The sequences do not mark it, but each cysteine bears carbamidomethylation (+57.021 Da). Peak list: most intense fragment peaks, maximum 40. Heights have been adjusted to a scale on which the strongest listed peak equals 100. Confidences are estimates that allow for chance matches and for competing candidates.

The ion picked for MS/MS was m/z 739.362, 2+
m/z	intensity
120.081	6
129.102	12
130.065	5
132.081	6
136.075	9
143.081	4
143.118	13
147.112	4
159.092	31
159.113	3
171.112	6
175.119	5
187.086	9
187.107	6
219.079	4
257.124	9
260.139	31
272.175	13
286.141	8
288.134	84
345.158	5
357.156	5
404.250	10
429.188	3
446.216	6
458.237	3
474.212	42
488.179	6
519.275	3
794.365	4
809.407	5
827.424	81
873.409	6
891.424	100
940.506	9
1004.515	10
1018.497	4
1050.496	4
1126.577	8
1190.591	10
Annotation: 147.112 [y1+], 404.250 [y4+], 519.275 [y5+], 794.365 [y8+], 891.424 [y9+], 446.216 [y9++], 1004.515 [y10+], 1190.591 [y11+], 288.134 [b2+], 474.212 [b3+], 129.102 [y1-H2O+], 827.424 [y9-CH4SO+], 873.409 [y9-H2O+], 940.506 [y10-CH4SO+], 260.139 [a2+], 219.079 [int(M[+15.9949]A)], 488.179 [int(PGM[+15.9949]AD)], 159.092 [Imm-W]
Assignment: TWWIPGM[+15.9949]ADGSLK
Assignment confidence: 0.99
Modifications: oxidation on M7; Elemental formula: C68H100N16O19S; Species: Sordaria macrospora; Measured neutral mass: 1476.709 Da; Order taken from the database: T1-W2, G6-A8, G10-L12

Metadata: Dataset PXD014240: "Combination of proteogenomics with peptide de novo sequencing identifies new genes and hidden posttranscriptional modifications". The sample was prepared from Sordaria macrospora. Sample conditions: strain: R19027 (wild type); genotype: wild type; genome: PRJNA391581; material: mycelium; time: 7 days; medium: BMM liquid medium; method: trypsin digestion, pH 8. Proteolytic enzyme: trypsin.